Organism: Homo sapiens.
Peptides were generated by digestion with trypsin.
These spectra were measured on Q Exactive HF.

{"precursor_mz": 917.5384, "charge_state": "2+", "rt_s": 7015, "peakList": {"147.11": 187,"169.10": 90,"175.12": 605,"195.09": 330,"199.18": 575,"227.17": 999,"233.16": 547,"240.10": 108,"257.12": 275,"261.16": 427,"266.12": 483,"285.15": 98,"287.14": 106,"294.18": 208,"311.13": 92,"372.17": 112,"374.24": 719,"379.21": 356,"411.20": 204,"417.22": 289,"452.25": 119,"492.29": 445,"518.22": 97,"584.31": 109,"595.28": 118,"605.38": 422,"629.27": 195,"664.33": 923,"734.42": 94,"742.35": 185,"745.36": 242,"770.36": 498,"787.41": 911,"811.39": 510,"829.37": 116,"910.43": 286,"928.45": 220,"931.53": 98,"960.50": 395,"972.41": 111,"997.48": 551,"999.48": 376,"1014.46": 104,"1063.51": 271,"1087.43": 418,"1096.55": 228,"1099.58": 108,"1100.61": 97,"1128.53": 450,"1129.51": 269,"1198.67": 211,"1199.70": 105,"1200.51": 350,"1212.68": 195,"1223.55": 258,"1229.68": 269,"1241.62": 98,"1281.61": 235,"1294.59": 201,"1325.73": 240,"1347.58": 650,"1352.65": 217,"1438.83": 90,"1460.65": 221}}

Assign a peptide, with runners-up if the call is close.
GHALLILRPEELGFLR
Reliability: confident

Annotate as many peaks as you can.
y1	175.12
b2	195.09
b3	266.12
b4	379.21
b5	492.29
b6	605.38
y6	734.42
y9-NH3	1099.58
b11-NH3	1212.68
y12-NH3	1438.83

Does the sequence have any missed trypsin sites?
The peptide contains none.

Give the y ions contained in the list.
y1 and y6.

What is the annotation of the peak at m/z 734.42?
The ion y6 gives the peak at m/z 734.42; it corresponds to the last 6 residues (ELGFLR), charge 1+.

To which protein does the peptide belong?
ATP-dependent RNA helicase DDX18 (DDX18, Q9NVP1), residues 524 to 539.